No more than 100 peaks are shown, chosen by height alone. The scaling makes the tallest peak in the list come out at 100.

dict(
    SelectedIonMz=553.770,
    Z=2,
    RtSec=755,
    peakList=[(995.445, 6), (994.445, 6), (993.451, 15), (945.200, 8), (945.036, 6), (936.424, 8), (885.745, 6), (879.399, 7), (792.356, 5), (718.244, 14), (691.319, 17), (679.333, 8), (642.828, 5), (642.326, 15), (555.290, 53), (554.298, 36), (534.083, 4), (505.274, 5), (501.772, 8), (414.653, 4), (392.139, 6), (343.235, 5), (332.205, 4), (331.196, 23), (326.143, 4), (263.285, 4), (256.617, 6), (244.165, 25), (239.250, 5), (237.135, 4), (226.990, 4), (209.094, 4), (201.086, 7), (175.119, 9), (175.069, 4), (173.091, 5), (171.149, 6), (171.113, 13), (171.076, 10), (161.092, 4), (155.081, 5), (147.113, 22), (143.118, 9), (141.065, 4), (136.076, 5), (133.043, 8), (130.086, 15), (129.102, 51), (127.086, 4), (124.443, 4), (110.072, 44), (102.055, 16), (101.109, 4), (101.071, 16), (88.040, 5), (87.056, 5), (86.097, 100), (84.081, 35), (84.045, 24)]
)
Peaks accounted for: 86.097 -> immonium L/I, 129.102 -> y1-18, 84.081 -> immonium K-17, 331.196 -> y3, 147.113 -> y1, 691.319 -> y7, 993.451 -> y11, 130.086 -> y1-17, 171.113 -> b2, 143.118 -> a2, 936.424 -> y10, 879.399 -> y9, 88.040 -> immonium D, 792.356 -> y8
Best candidate: IGGSTGSTDPSK (confidence 0.98)
Mods: none | Molecular formula: C44H75N13O20 | Calculated mass: 1105.5251 Da | Explained intensity: 42% | Source protein: Uncharacterized protein (GL50803_0036654, A0A644F0Y4) | Location: 383-394 | Residues the ladder does not order: G6-D9, P10-S11

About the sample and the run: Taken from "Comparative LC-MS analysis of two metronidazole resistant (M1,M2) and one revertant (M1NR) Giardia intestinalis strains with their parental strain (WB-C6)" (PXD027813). The analysed material came from Giardia lamblia ATCC 50803. Experimental condition: material: trophozoite cells; medium: TYI-S-33; strain: WB-C6; genotype: parental, metronidazole sensitive. The proteins had been digested by trypsin. Note that the data were acquired on Q Exactive Plus with HCD fragmentation.